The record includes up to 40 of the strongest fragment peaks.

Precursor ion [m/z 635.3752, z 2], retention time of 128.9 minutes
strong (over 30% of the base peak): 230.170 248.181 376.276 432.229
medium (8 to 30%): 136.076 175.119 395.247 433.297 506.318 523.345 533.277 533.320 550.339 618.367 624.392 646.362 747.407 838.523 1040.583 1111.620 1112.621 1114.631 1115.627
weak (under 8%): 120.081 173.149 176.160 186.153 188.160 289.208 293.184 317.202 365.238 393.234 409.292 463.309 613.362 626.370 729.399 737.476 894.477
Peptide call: [TMT6plex]-SDTITFK[TMT6plex] (99%)
PTMs: a TMT 6/10/11-plex tag on the N-terminus and a TMT 6/10/11-plex tag on K7
Formula: C52[13C]8H98N10[15N]2O17
Calculated monoisotopic mass: 1268.7382 Da
Bond coverage: 6 of 6
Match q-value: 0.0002
From protein: Carnitine O-palmitoyltransferase 2, mitochondrial (CPT2, P23786)
Residues: 183-189
Organism: Homo sapiens
Measured neutral mass: 1268.736 Da
What each peak is: 120.081 -> imm(F), 230.170 -> tag ion, 289.208 -> a1+, 317.202 -> b1+, 376.276 -> y1+, 432.229 -> b2+, 506.318 -> y2-NH3+, 523.345 -> y2+, 533.277 -> b3+, 618.367 -> a4+, 624.392 -> y3+, 626.370 -> precursor-H2O++, 646.362 -> b4+, 729.399 -> b5-H2O+, 737.476 -> y4+, 747.407 -> b5+, 838.523 -> y5+, 894.477 -> b6+

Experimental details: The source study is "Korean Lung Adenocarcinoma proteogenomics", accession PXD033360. Sampled organism(s): Homo sapiens. Conditions of this sample: material: lung tissue; clinical group: never-smoker lung adenocarcinoma without EGFR or ALK alteration; extract: tryptic peptides, high-pH reversed-phase fraction, global proteome; fraction: 1. The proteins underwent trypsin digestion. Note that the data were acquired on Q Exactive with HCD fragmentation.